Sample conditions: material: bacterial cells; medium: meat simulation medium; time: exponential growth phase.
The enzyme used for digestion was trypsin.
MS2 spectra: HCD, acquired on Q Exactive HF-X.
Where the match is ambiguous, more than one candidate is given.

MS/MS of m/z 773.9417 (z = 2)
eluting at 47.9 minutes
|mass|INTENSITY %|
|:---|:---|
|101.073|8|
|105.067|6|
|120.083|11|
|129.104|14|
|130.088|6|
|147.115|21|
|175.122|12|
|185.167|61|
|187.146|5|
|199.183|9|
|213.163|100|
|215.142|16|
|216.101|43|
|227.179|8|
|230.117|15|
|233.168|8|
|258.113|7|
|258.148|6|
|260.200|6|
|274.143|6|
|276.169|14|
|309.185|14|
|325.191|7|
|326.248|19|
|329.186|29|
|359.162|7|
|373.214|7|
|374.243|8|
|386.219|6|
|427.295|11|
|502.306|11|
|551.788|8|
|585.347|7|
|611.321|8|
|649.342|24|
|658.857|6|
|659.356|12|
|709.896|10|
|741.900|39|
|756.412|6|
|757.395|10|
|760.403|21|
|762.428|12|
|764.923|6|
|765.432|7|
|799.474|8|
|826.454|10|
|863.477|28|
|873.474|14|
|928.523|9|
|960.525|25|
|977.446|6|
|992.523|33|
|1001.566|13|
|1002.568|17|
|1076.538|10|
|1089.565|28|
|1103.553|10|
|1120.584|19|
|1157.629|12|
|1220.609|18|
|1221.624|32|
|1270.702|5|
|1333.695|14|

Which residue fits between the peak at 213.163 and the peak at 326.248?
Gap of 113.085 observed, consistent with residue mass 113.084 for leucine or isoleucine (L/I).

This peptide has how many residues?
Number of residues: 13.

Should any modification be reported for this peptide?
Yes. Modification list: oxidation on M9.

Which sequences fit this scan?
1. VLLTQETIM(ox)QNLK, probability 99%

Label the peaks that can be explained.
  101.07 imm. Q
  129.10 y1-H2O
  130.09 y1-NH3
  147.12 y1
  185.17 a2
  187.15 internal LT-CO
  199.18 internal LL-CO
  213.16 b2
  215.14 internal LT
  227.18 internal LL
  230.12 internal TQ
  258.11 internal QE
  260.20 y2
  326.25 b3
  359.16 internal TQE
  374.24 y3
  427.30 b4
  502.31 y4
  551.79 y9-H2O^2
  585.35 y5-CH4SO
  611.32 y10^2
  649.34 y5
  658.86 y11-H2O^2
  762.43 y6
  765.43 prec-NH3^2
  799.47 y7-CH4SO
  863.48 y7
  928.52 y8-CH4SO
  992.52 y8
  1103.55 y9-NH3
  1120.58 y9
  1157.63 y10-CH4SO
  1221.62 y10
Probably co-isolated: SQLMESITNEQLR/2 at m/z 774.90, with y1 175.12, b2 216.10, b3 329.19, y5 659.36, y6 760.40, y8 960.53, y9 1089.57, y10 1220.61, y11 1333.70